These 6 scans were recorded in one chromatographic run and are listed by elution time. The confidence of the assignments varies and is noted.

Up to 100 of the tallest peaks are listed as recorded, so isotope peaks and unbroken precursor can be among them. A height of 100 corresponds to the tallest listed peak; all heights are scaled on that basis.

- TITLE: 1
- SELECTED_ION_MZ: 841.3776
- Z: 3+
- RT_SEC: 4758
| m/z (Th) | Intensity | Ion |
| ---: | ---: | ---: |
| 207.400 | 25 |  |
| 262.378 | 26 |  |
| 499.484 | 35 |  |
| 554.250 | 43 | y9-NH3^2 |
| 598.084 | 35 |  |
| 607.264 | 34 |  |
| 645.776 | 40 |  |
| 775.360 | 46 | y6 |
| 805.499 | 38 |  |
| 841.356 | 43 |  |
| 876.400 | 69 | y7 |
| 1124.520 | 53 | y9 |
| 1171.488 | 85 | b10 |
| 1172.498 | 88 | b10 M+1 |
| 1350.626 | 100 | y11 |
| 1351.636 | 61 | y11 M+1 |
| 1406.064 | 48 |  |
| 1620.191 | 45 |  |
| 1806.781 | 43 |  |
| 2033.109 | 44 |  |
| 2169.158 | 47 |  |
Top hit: RHLANMM(+15.99)GEDPETFTQEDIDR selected as M+1
ID confidence: unlikely, 30%
Alternatives: RHLANM(+15.99)MGEDPETFTQEDIDR selected as M+1 (unlikely, 25%)

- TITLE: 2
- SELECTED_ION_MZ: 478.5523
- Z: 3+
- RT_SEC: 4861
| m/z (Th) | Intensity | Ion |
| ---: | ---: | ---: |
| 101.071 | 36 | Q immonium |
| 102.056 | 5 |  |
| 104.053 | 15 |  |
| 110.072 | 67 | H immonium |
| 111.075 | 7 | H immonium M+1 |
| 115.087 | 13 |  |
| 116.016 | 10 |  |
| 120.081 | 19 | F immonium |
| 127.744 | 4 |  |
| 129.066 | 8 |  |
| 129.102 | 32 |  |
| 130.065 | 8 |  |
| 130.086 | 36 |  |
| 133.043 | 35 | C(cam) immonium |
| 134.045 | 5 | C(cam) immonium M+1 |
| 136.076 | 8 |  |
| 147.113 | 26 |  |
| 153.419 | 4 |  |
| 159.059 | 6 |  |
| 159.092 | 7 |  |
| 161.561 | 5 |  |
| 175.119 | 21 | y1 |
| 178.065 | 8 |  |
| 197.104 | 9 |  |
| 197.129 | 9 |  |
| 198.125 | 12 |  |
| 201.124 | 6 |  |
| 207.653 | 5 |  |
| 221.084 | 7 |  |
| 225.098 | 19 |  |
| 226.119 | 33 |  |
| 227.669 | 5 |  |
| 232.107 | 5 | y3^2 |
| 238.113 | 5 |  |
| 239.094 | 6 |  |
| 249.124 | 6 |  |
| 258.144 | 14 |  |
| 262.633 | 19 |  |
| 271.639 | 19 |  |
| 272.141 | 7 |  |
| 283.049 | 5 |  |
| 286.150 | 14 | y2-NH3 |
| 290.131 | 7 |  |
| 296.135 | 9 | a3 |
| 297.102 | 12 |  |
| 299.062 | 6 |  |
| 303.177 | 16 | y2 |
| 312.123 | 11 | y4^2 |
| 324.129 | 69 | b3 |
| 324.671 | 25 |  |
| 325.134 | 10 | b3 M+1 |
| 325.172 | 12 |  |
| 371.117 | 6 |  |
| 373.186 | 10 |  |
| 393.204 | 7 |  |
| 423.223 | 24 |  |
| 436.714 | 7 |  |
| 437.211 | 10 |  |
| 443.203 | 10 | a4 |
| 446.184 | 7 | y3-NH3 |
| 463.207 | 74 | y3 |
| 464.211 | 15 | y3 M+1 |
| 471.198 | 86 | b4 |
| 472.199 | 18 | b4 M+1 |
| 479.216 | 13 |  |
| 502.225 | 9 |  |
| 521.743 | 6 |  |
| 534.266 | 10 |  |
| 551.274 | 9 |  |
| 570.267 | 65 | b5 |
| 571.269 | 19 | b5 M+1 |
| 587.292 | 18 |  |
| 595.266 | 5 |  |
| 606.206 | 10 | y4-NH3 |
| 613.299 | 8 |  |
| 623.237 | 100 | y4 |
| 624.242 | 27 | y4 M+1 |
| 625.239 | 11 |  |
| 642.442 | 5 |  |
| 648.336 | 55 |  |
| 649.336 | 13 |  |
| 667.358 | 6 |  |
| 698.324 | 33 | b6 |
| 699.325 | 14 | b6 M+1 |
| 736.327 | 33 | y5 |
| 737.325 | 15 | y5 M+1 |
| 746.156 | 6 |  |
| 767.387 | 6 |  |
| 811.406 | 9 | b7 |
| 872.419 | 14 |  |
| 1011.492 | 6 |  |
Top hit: (+27.99)-GTHFVQLC(+57.02)C(+57.02)QR
ID confidence: likely, 75%
Alternatives: GT(+27.99)HFVQLC(+57.02)C(+57.02)QR (unlikely, 10%)

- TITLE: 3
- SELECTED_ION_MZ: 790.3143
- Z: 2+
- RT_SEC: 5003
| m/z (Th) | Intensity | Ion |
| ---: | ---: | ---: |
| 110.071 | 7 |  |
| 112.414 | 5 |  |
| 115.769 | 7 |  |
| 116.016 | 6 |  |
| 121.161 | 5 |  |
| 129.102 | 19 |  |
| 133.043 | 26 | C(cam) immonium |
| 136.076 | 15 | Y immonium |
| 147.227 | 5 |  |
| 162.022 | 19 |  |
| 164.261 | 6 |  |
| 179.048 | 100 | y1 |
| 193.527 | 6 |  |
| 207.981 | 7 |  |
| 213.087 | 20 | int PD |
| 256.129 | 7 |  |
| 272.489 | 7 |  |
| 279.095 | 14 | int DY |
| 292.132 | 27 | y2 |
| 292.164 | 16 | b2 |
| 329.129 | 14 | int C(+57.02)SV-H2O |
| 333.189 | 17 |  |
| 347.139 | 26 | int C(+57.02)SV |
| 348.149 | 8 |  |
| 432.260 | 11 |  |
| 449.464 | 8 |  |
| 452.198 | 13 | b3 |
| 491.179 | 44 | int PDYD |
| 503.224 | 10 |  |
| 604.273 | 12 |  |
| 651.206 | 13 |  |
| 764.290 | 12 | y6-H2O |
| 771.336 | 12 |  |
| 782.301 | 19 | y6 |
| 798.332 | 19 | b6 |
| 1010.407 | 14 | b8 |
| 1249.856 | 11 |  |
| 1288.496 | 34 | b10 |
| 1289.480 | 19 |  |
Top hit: YKC(+57.02)SVC(+57.02)PDYDLC(+57.02)
ID confidence: confident, 99%
Formula: C66H98N16O23S3; Calculated mass: 1578.6153 Da; Share of listed intensity explained: 64%; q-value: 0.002

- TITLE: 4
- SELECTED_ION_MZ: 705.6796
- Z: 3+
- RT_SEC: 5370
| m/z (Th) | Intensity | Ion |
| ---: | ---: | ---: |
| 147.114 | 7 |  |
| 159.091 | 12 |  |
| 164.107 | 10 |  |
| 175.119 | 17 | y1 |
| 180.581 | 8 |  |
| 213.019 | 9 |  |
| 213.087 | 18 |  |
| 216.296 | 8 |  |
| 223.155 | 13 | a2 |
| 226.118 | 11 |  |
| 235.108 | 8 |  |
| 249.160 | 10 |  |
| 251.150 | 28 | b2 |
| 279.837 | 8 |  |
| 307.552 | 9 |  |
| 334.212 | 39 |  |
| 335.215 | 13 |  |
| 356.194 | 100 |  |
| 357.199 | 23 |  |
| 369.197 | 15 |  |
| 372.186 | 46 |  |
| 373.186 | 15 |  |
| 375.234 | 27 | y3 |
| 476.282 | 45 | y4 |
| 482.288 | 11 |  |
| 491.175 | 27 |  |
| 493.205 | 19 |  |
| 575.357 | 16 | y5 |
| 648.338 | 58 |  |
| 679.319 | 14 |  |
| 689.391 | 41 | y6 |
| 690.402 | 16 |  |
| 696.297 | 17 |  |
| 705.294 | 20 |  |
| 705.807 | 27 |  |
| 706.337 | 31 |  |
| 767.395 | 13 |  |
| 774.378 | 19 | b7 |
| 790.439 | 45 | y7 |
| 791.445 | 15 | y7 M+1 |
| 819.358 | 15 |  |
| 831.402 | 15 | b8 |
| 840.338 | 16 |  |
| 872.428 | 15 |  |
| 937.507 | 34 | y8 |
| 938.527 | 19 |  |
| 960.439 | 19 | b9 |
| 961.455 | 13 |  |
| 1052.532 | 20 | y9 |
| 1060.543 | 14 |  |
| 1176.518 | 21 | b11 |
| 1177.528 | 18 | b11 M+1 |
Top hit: HLYTTTGGETDFTNVTSLR selected as M+2
ID confidence: confident, 99%
Formula: C91H141N25O33; Calculated mass: 2112.0124 Da; Share of listed intensity explained: 36%; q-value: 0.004

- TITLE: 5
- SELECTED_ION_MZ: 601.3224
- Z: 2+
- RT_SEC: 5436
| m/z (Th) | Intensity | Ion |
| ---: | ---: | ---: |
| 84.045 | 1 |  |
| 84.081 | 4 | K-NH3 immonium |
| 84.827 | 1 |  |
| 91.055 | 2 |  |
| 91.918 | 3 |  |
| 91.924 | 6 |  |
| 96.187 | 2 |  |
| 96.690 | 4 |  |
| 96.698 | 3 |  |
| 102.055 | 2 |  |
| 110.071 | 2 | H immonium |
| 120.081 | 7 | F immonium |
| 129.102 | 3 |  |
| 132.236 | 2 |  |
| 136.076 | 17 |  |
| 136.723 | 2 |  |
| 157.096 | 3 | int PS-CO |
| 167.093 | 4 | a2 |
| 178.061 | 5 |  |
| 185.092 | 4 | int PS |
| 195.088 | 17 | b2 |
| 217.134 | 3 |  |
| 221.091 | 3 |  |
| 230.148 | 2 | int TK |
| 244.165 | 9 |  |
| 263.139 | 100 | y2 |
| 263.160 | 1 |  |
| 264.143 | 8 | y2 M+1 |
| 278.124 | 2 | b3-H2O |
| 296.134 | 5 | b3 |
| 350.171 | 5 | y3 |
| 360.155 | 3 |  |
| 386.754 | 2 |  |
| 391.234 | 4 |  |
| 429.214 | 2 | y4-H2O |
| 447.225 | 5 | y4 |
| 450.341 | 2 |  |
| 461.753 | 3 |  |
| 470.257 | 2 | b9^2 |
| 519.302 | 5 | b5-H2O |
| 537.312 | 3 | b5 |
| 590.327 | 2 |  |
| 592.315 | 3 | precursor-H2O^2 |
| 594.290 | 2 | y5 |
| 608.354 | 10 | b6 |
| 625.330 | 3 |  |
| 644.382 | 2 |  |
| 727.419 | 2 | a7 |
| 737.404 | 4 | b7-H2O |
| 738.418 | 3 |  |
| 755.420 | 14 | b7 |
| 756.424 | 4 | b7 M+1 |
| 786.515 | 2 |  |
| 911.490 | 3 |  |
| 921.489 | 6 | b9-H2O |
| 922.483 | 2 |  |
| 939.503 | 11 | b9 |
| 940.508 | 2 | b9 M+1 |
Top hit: GHTKLAFPSPF
ID confidence: confident, 99%
Formula: C58H84N14O14; Calculated mass: 1200.6291 Da; Share of listed intensity explained: 71%; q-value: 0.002

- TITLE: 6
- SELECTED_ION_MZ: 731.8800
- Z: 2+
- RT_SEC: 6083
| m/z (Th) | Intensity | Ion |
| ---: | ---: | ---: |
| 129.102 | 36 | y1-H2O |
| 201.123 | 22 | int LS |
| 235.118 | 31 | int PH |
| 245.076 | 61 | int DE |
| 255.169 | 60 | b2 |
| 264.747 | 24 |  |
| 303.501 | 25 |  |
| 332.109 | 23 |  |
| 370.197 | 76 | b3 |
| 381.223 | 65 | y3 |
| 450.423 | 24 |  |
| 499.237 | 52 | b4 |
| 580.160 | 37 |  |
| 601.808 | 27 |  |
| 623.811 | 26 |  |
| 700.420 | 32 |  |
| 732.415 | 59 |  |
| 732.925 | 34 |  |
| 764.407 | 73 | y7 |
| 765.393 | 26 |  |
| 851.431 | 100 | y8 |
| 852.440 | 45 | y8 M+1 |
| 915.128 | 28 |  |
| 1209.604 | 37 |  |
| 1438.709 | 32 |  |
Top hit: (+27.99)-LLDELSPNTAPHK
ID confidence: probable, 90%
Formula: C64H103N17O22; Calculated mass: 1461.7464 Da; Share of listed intensity explained: 59%; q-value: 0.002

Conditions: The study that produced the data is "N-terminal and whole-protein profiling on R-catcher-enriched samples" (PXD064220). organism=Homo sapiens. R-catcher pull-down; lysis in guanidine with TCEP and chloroacetamide; tryptic digestion; high-pH RPLC fractionation concatenated to 12 fractions; nano-LC C18 50 cm, Q Exactive, data-dependent MS/MS. Experimental condition: material: cell line lysate, R-catcher-enriched proteins; treatment: R-catcher pull-down (N-terminal arginylation binder); extract: whole-protein tryptic digest, high-pH RPLC fractionated; fraction: high-pH fraction 05. Enzyme: trypsin. Note that the data were acquired on Q Exactive with HCD fragmentation.